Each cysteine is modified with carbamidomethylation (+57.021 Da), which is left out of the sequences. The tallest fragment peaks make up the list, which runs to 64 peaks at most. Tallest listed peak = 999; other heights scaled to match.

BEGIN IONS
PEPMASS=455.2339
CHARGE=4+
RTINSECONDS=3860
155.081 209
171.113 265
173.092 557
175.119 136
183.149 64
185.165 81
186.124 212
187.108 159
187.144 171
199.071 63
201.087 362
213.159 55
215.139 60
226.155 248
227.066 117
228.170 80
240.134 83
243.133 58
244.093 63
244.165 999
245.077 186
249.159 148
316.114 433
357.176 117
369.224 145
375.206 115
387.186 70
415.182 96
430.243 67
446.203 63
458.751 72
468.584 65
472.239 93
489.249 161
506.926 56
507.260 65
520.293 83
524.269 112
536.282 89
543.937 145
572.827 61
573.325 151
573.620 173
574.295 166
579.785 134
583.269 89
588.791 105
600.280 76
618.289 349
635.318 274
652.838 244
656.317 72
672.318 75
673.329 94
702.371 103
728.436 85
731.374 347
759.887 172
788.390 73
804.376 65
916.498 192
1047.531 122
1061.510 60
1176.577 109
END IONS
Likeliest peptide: VAEDVKEMGKIENMPK, probability 99%
Formula: C77H132N20O26S2
Precursor mass error: +0.1 ppm
Explained intensity: 71%
Backbone bonds with an ion: 14 of 15
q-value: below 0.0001
Protein's organism: Ruegeria pomeroyi
Residues whose order the peaks leave open: P15-K16
Assigned peaks:
ion	m/z
b2	171.113
internal-AE-CO	173.092
internal-GK	186.124
internal-AE	201.087
internal-IE-CO	215.139
y2-H2O	226.155
internal-ED-H2O	227.066
internal-VK	228.170
internal-IE	243.133
internal-EN	244.093
y2	244.165
internal-ED	245.077
internal-AED	316.114
internal-IEN	357.176
y3	375.206
a4	387.186
b4	415.182
y7^2+	430.243
internal-KEMG	446.203
y8^2+	458.751
y12^3+	468.584
internal-EDVK	472.239
y4	489.249
y13^3+	506.926
y13^3+ 13C	507.260
y9^2+	524.269
y15^3+	573.620
y10-H2O^2+	579.785
y10^2+	588.791
y5-H2O	600.280
y5	618.289
y11^2+	652.838
y12^2+	702.371
y6	731.374
y13^2+	759.887
y8	916.498
y9	1047.531
y10	1176.577

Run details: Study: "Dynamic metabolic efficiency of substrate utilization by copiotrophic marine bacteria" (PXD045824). Species listed for the study: Alteromonas macleodii and Ruegeria pomeroyi DSS-3. Experimental condition: strain: DSS-3; material: cells; medium: glucose + acetate. Digestion was done with trypsin. Instrument of acquisition: Orbitrap Fusion.